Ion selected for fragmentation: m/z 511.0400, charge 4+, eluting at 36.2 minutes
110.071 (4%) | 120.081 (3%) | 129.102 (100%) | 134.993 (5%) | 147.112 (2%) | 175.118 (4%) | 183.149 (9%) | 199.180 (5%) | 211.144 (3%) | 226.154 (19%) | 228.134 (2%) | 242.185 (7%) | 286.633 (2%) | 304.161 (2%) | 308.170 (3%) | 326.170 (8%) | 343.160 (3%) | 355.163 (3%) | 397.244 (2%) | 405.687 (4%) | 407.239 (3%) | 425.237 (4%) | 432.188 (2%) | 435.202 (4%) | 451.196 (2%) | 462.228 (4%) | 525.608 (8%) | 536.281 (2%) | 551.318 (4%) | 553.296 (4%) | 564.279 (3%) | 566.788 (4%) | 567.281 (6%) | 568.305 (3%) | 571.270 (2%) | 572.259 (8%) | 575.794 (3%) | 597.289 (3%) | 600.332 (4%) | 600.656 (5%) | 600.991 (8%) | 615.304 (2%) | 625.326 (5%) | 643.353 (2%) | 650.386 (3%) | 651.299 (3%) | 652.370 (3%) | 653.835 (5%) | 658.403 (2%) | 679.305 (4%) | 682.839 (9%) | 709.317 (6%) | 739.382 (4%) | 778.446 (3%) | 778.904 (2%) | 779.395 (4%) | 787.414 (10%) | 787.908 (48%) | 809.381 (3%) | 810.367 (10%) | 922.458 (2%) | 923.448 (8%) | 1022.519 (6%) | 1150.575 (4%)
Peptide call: LKPKPIDVQVITHHMQ(deam)R
Match confidence: confident, 99%
Other candidates: -
Modified residues: deamidation on Q16; Elemental formula: C91H153N27O24S; Monoisotopic mass: 2040.1303 Da; Bonds covered: 16 of 16; Source protein: Actin-related protein 3 (ACTR3, P61158); Organism: Homo sapiens; Precursor neutral mass: 2040.131 Da; Order taken from the database: none
Ion assignments: 175.118 is y1; 304.161 is y2; 435.202 is y3; 572.259 is y4; 286.633 is y4^2+; 709.317 is y5; 355.163 is y5^2+; 810.367 is y6; 405.687 is y6^2+; 923.448 is y7; 462.228 is y7^2+; 1022.519 is y8; 1150.575 is y9; 575.794 is y9^2+; 625.326 is y10^2+; 682.839 is y11^2+; 739.382 is y12^2+; 787.908 is y13^2+; 525.608 is y13^3+; 568.305 is y14^3+; 600.656 is y15^3+; 643.353 is y16^3+; 242.185 is b2; 566.788 is y9-18^2+; 567.281 is y9-17^2+; 778.904 is y13-18^2+; 779.395 is y13-17^2+; 658.403 is b12-17^2+; 183.149 is int(PI-28); 211.144 is int(PI); 226.154 is int(KP); 228.134 is int(VQ); 326.170 is int(PID); 343.160 is int(DVQ); 425.237 is int(PIDV); 551.318 is int(PKPID); 553.296 is int(PIDVQ); 650.386 is int(PKPIDV); 110.071 is imm(H); 600.991 is y15^3+ isotope

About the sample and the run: The sample is from Homo sapiens. Peptides were produced with trypsin as the protease. The fragmentation method was HCD.